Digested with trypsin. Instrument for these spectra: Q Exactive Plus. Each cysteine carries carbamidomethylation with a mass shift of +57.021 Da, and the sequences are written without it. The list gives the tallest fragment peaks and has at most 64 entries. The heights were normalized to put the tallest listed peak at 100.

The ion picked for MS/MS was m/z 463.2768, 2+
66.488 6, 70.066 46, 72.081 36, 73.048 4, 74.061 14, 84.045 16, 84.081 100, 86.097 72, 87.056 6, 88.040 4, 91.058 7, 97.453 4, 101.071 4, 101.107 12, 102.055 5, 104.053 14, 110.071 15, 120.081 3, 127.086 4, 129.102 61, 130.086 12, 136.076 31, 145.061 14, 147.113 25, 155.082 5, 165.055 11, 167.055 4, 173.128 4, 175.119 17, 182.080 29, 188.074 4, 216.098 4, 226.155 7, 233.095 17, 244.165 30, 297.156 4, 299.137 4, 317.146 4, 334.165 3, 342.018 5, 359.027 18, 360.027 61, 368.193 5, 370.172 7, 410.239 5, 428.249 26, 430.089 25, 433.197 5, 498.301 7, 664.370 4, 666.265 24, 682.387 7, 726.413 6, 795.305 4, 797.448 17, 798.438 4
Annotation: y1 (147.113), y2 (244.165), y4 (428.249), y7 (726.413), y8 (797.448), b5 (498.301), b7 (682.387), y1-H2O (129.102), y1-NH3 (130.086), y2-H2O (226.155), y4-H2O (410.239), b3-NH3 (297.156), b4-NH3 (368.193), b7-H2O (664.370), a1 (101.107), Imm-P (70.066), Imm-K-NH3 (84.081), Imm-L/I (86.097), Imm-N (87.056)
Proposed peptides:
1. KANALPSPK, 99%
Molecular formula: C41H72N12O12
Calculated monoisotopic mass: 924.5393 Da
Error: -0.2 ppm
Backbone bonds with an ion: 5 of 8
Protein: Membrane associated histidine-rich protein 1b (PBANKA_1145900, A0A509AQ71)
Position in protein: 183-191
Protein's organism: Plasmodium berghei